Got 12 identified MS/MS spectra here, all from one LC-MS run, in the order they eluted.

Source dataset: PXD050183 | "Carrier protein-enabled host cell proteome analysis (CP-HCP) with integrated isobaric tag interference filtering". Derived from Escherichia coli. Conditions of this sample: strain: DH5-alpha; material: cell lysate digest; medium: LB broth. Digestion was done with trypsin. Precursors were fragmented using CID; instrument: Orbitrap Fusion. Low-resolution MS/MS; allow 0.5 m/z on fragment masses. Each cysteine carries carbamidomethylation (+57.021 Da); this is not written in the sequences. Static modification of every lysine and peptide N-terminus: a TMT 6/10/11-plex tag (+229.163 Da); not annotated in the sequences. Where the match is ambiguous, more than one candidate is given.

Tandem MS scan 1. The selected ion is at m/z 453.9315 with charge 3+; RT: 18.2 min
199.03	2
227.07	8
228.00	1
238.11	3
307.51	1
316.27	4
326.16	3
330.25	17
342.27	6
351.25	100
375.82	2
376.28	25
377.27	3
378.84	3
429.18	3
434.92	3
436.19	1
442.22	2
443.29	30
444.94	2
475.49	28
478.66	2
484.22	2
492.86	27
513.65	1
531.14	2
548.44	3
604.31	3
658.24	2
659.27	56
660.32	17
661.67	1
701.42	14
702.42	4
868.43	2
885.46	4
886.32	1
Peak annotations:
376.28,y1
475.49,y2
238.11,y2 2+
604.31,y3
701.42,y4
351.25,y4 2+
531.14,b2
659.27,b3
330.25,b3 2+
378.84,b4 2+
885.46,b5
443.29,b5 2+
492.86,b6 2+
342.27,y4-H2O 2+
377.27,y1 iso1
660.32,b3 iso1
702.42,y4 iso1
886.32,b5 iso1
Best candidate: DWQPEVK
Estimated confidence: 99%
Runners-up: none close
Share of listed intensity explained: 88%
Precursor neutral mass: 1358.773 Da

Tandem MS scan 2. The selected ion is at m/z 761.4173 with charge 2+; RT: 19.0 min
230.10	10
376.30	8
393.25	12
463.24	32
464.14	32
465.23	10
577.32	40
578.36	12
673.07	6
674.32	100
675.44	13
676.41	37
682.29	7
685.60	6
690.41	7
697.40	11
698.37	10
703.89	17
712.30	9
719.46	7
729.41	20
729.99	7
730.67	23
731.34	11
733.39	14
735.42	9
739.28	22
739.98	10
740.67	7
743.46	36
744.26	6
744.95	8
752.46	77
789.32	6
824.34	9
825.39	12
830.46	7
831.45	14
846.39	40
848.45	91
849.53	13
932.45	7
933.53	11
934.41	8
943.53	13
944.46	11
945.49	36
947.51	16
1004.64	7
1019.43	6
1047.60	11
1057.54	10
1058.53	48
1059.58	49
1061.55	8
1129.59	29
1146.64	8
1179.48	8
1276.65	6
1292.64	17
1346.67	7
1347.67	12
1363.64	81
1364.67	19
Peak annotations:
674.32,y7
789.32,y8
846.39,y9
945.49,y10
1058.53,y11
1129.59,y12
393.25,b1
577.32,b3
676.41,b4
733.39,b5
848.45,b6
947.51,b7
1004.64,b8
1061.55,b9
1276.65,b11
1347.67,b12
830.46,b6-H2O
752.46,prec-H2O 2+
578.36,b3 iso1
675.44,y7 iso1
849.53,b6 iso1
Best candidate: YALVGDVGGTNAR
Estimated confidence: 99%
Runners-up: none close
Share of listed intensity explained: 50%
Precursor neutral mass: 1520.820 Da

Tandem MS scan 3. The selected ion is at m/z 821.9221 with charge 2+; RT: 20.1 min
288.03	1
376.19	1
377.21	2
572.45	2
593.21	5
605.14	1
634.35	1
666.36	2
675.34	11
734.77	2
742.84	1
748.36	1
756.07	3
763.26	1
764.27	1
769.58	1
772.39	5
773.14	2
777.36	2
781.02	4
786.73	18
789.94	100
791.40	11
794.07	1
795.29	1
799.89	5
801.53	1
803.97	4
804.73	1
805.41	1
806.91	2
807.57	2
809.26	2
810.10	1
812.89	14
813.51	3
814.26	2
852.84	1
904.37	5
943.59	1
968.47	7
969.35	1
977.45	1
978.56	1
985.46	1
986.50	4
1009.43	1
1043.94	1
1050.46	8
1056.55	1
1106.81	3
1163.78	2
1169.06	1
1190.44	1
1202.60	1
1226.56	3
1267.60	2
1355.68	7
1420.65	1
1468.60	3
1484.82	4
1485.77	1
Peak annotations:
675.34,y6
1050.46,y9
593.21,b3
968.47,b6
1468.60,b11
772.39,y7-H2O
1226.56,a9
812.89,prec-H2O 2+
969.35,b6 iso1
Best candidate: FTDM[Oxidation]IDGQTITR
Estimated confidence: 85%
Runners-up: none close
Share of listed intensity explained: 20%
Precursor neutral mass: 1641.830 Da

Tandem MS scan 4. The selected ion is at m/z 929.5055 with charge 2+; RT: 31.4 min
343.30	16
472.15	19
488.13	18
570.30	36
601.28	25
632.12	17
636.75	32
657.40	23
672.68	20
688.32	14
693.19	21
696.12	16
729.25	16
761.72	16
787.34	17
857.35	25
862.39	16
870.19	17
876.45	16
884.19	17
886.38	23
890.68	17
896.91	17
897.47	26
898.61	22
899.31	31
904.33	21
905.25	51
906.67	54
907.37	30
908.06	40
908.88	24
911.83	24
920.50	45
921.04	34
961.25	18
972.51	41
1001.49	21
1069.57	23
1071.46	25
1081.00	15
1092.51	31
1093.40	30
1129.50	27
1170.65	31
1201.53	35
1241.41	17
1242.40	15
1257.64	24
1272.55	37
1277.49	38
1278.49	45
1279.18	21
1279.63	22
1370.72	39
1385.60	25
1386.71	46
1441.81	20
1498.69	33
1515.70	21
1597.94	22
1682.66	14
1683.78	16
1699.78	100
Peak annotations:
688.32,y6
787.34,y7
886.38,y8
1129.50,y10
1257.64,y11
1386.71,y12
1515.70,y13
343.30,b1
601.28,b3
972.51,b6
1071.46,b7
1170.65,b8
1370.72,b10
1441.81,b11
1683.78,b13
1498.69,y13-NH3
920.50,prec-H2O 2+
Best candidate: LEEQNEVVAEAIER
Estimated confidence: 90%
Runners-up: none close
Share of listed intensity explained: 27%
Precursor neutral mass: 1856.996 Da

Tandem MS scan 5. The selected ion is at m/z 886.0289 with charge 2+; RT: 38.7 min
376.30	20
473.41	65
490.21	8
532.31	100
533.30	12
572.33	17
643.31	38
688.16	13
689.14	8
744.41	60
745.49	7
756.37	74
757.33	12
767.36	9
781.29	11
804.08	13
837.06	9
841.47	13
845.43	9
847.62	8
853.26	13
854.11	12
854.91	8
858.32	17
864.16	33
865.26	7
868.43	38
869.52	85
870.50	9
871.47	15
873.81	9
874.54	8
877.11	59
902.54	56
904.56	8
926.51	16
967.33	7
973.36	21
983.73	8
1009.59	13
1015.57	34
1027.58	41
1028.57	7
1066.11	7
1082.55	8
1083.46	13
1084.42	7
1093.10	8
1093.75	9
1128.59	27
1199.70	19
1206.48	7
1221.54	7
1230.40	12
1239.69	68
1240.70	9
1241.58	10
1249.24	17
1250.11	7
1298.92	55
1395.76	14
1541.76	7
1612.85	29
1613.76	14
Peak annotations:
376.30,y1
532.31,y3
744.41,y5
845.43,y6
902.54,y7
1015.57,y8
1128.59,y9
1199.70,y10
1298.92,y11
473.41,b3
572.33,b4
643.31,b5
756.37,b6
869.52,b7
926.51,b8
1027.58,b9
1239.69,b11
1395.76,b13
1009.59,b9-H2O
1221.54,b11-H2O
841.47,a7
877.11,prec-H2O 2+
533.30,y3 iso1
745.49,y5 iso1
757.33,b6 iso1
870.50,b7 iso1
1028.57,b9 iso1
1240.70,b11 iso1
Best candidate: GADVALIGTPDGVK
Estimated confidence: 99%
Runners-up: none close
Share of listed intensity explained: 68%
Precursor neutral mass: 1770.043 Da

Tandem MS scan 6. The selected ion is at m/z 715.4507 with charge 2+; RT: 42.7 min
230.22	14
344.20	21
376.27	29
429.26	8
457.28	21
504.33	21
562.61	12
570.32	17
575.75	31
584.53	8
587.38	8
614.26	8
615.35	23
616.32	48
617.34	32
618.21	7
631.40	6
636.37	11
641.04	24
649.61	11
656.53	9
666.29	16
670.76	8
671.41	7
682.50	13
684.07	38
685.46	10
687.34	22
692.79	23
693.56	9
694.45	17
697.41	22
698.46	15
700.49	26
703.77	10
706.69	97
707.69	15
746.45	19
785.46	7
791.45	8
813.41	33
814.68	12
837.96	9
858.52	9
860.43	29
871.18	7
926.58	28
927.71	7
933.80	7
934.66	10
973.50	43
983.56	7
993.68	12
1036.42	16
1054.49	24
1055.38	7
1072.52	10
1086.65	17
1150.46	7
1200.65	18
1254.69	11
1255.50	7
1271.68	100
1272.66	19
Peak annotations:
376.27,y1
504.33,y2
746.45,y4
860.43,y5
973.50,y6
1086.65,y7
344.20,b1
457.28,b2
570.32,b3
813.41,b5
926.58,b6
1054.49,b7
666.29,b4-H2O
429.26,a2
785.46,a5
706.69,prec-H2O 2+
927.71,b6 iso1
1055.38,b7 iso1
Best candidate: NILNELQK
Estimated confidence: 99%
Runners-up: none close
Share of listed intensity explained: 37%
Precursor neutral mass: 1428.887 Da

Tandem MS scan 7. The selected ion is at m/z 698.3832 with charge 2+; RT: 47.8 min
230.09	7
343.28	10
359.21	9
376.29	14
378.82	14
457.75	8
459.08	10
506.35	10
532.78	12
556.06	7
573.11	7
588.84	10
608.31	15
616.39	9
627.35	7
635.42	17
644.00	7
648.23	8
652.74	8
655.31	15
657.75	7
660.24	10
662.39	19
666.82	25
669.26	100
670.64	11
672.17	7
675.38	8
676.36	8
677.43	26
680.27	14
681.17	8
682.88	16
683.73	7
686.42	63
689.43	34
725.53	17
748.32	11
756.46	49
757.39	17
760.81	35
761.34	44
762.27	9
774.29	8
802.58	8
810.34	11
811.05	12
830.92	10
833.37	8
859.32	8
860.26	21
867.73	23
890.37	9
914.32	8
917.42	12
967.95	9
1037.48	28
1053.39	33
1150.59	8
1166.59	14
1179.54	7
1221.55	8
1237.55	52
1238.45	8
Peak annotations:
359.21,y3
648.23,y5
761.34,y6
890.37,y7
1053.39,y8
343.28,b1
506.35,b2
635.42,b3
748.32,b4
1037.48,b6
1150.59,b7
1221.55,b8
689.43,prec-H2O 2+
762.27,y6 iso1
Best candidate: LYELCEIAR
Estimated confidence: 99%
Runners-up: none close
Share of listed intensity explained: 23%
Precursor neutral mass: 1394.752 Da

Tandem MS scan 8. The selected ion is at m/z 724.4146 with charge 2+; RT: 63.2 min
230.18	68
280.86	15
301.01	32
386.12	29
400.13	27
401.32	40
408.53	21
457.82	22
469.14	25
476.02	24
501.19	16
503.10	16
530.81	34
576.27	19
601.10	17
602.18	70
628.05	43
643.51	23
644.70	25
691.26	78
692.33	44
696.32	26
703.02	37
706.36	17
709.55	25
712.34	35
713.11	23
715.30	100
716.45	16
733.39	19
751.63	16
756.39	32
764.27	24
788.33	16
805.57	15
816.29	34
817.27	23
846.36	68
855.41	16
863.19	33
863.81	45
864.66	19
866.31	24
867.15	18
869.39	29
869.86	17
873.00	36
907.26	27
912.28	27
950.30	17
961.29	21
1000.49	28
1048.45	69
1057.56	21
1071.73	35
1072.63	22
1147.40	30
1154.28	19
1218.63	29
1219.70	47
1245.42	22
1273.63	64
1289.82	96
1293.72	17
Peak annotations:
733.39,y7
846.36,y8
1048.45,y10
1147.40,y11
301.01,b1
400.13,b2
602.18,b4
816.29,b6
1000.49,b8
1071.73,b9
1273.63,b11
869.39,b7-H2O
503.10,a3
1072.63,b9 iso1
Best candidate: AVMALTALASDR
Estimated confidence: 99%
Runners-up: none close
Share of listed intensity explained: 27%
Precursor neutral mass: 1446.815 Da

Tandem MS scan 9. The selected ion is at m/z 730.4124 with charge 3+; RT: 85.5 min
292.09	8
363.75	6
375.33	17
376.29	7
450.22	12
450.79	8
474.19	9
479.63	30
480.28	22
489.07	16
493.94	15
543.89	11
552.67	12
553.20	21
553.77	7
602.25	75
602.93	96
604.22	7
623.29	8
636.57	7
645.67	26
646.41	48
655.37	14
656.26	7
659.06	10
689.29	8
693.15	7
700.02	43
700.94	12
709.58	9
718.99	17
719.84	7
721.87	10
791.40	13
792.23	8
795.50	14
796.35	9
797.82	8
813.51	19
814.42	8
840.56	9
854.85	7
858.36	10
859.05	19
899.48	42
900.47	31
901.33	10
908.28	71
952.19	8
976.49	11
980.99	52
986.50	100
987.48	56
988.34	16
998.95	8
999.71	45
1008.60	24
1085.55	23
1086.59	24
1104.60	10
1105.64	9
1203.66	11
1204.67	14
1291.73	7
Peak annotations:
375.33,y3
474.19,y4
899.48,y8
450.22,y8 2+
986.50,y9
493.94,y9 2+
1085.55,y10
689.29,y12 2+
655.37,b4
363.75,b5 2+
813.51,b6
976.49,b7
1104.60,b8
1203.66,b9
602.25,b9 2+
858.36,b14 2+
908.28,b15 2+
795.50,b6-H2O
1086.59,b8-H2O
656.26,b4 iso1
814.42,b6 iso1
900.47,y8 iso1
987.48,y9 iso1
1105.64,b8 iso1
Best candidate: VVNIASYQVSPNDVVSIR
Estimated confidence: 90%
Runners-up: none close
Share of listed intensity explained: 46%
Precursor neutral mass: 2188.215 Da

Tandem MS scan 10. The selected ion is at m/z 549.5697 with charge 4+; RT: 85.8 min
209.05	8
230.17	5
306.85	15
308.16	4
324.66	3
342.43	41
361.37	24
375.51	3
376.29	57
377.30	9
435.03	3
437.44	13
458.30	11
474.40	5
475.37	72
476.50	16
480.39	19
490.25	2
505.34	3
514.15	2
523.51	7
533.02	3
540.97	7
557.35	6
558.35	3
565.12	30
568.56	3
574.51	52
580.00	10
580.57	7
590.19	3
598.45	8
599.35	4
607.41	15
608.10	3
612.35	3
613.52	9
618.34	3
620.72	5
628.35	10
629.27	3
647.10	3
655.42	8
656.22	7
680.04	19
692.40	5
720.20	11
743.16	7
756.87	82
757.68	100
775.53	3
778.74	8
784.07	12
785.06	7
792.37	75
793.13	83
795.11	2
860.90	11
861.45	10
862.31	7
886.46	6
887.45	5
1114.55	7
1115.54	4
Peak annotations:
376.29,y1
475.37,y2
612.35,y3
306.85,y3 2+
342.43,y4 2+
361.37,y7 3+
655.42,y9 2+
437.44,y9 3+
720.20,y10 2+
480.39,y10 3+
580.00,y13 3+
458.30,b2
557.35,b3
628.35,b4
886.46,b6
1114.55,b8
692.40,b10 2+
756.87,b11 2+
792.37,b12 2+
861.45,b13 2+
574.51,b13 3+
607.41,b14 3+
377.30,y1 iso1
476.50,y2 iso1
629.27,b4 iso1
1115.54,b8 iso1
Best candidate: IDVAEELDRLEAHVK
Estimated confidence: 99%
Runners-up: none close
Share of listed intensity explained: 59%
Precursor neutral mass: 2194.250 Da

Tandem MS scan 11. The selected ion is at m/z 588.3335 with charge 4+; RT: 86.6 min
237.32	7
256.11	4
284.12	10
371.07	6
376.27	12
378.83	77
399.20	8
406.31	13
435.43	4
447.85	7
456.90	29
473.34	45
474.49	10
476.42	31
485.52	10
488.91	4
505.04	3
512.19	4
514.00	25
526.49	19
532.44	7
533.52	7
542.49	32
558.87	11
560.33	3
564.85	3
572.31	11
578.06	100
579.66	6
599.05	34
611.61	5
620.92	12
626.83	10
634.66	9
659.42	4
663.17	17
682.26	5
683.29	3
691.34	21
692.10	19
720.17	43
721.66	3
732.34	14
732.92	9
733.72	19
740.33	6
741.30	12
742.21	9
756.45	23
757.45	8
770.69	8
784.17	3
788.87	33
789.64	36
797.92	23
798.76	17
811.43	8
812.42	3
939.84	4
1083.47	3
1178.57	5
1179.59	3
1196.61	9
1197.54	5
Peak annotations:
376.27,y1
473.34,y2
237.32,y2 2+
659.42,y3
756.45,y4
378.83,y4 2+
435.43,y5 2+
578.06,y8 2+
634.66,y9 2+
663.17,y10 2+
691.34,y11 2+
720.17,y12 2+
770.69,y13 2+
572.31,b4
740.33,b6
811.43,b7
406.31,b7 2+
456.90,b8 2+
485.52,b9 2+
514.00,b10 2+
1083.47,b11
542.49,b11 2+
1196.61,b12
599.05,b12 2+
741.30,b15 2+
797.92,b16 2+
1178.57,b12-H2O
732.34,b15-H2O 2+
788.87,b16-H2O 2+
474.49,y2 iso1
757.45,y4 iso1
812.42,b7 iso1
1179.59,b12-H2O iso1
1197.54,b12 iso1
Best candidate: AEAAPAATGGGIPGMLPWPK
Estimated confidence: 99%
Runners-up: none close
Share of listed intensity explained: 70%
Precursor neutral mass: 2349.305 Da

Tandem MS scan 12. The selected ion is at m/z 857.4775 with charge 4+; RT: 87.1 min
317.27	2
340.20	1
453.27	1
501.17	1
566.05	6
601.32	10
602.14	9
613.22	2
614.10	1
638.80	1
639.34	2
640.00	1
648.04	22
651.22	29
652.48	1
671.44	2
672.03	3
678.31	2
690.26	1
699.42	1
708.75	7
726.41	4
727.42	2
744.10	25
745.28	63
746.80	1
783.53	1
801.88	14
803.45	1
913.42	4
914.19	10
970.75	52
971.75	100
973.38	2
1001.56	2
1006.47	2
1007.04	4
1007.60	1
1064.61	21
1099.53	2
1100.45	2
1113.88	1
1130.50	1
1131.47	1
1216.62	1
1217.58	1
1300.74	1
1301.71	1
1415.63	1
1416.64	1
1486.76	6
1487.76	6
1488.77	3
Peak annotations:
639.34,y7 2+
745.28,y9 2+
801.88,y10 2+
648.04,y13 3+
1007.04,y14 2+
317.27,b1
613.22,b5
726.41,b6
601.32,b10 2+
651.22,b11 2+
1486.76,b13
744.10,b13 2+
913.42,b16 2+
614.10,b5 iso1
727.42,b6 iso1
1487.76,b13 iso1
Best candidate: SPAGAIQFEAVDAPEIIPDPFDPSKK
Estimated confidence: 90%
Runners-up: none close
Share of listed intensity explained: 44%
Precursor neutral mass: 3425.881 Da